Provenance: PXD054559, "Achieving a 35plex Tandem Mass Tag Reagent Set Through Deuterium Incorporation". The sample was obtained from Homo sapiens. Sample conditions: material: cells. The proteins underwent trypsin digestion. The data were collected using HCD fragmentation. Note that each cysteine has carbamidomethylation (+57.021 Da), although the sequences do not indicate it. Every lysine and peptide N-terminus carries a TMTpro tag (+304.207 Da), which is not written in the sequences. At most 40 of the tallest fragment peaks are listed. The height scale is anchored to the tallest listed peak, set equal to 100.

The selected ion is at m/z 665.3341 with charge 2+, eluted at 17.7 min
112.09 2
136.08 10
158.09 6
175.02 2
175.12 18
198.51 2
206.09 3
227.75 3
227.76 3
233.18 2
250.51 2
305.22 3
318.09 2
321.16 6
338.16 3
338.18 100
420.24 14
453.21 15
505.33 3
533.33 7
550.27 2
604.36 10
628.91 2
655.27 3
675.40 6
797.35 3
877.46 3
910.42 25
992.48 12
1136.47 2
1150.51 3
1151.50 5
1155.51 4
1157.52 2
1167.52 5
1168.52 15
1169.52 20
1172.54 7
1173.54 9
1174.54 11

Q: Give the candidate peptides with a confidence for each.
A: DLAASDDYR
ID confidence: 0.99

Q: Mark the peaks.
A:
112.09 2 imm(R-NH3)
136.08 10 imm(Y)
158.09 6 y1-NH3
175.02 2 ?
175.12 18 y1
198.51 2 ?
206.09 3 ?
227.75 3 ?
227.76 3 ?
233.18 2 ?
250.51 2 ?
305.22 3 intact tag
318.09 2 SDD internal
321.16 6 y2-NH3
338.16 3 ?
338.18 100 y2
420.24 14 b1
453.21 15 y3
505.33 3 a2
533.33 7 b2
550.27 2 ?
604.36 10 b3
628.91 2 ?
655.27 3 y5
675.40 6 b4
797.35 3 y7
877.46 3 b6
910.42 25 y8
992.48 12 b7
1136.47 2 ?
1150.51 3 ?
1151.50 5 ?
1155.51 4 ?
1157.52 2 ?
1167.52 5 ?
1168.52 15 ?
1169.52 20 ?
1172.54 7 ?
1173.54 9 ?
1174.54 11 ?

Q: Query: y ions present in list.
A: y1, y2, y3, y5, y7 and y8.

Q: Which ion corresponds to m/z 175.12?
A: m/z 175.12 is labelled y1, which refers to the last residue (R), charge 1+.

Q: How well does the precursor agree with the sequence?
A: The expected m/z is 665.3339, making the error +0.3 ppm.